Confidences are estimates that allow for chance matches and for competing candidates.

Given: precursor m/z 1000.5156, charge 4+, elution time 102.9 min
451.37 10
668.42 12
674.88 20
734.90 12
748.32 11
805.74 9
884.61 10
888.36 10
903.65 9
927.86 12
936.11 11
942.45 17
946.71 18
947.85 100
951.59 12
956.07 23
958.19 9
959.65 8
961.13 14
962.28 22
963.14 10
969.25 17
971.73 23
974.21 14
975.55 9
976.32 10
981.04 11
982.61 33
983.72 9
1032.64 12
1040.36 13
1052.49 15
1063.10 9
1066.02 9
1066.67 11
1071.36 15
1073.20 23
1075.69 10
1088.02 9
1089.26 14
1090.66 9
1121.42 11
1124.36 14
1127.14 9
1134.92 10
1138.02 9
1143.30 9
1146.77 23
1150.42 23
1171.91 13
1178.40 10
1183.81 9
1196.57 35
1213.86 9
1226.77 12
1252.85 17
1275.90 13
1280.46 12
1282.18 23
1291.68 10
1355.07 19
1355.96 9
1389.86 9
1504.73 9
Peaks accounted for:
1355.07 y22 2+
1089.26 y17 2+
1032.64 b8
976.32 b17 2+
451.37 y1
1291.68 b11
1178.40 b21 2+
Best match: [TMTpro]-GQPFGAAVSTAGEVVFQTGM[Oxidation]VGYPEALTDPSYK[TMTpro]
Posterior probability: 0.90
Other possibilities: n/a
PTMs: a TMTpro tag on the N-terminus, oxidation on M20 and a TMTpro tag on K33; Error: +1.6 ppm; Intensity explained: 9%; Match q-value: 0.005; From protein: Multifunctional protein CAD (CAD, P27708); Protein's organism: Homo sapiens; Observed mass: 3998.033 Da; Order not shown by the fragments: G1-V8, S9-A11, G12-F16, T18-V21, G22-Y32

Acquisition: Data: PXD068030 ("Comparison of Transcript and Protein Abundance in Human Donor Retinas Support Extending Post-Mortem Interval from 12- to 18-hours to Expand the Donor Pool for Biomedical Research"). The sample analysed here came from Homo sapiens. The sample: material: retina (macular punch inferior to fovea); mixed in multiplex: post-mortem interval 12 h and 18 h, 7 donors; fraction: high pH fraction 90% acetonitrile. Enzyme used for proteolysis: trypsin. Peptides were fragmented with CID and the spectra were recorded on Orbitrap Eclipse. Fragment tolerance: 0.5 m/z.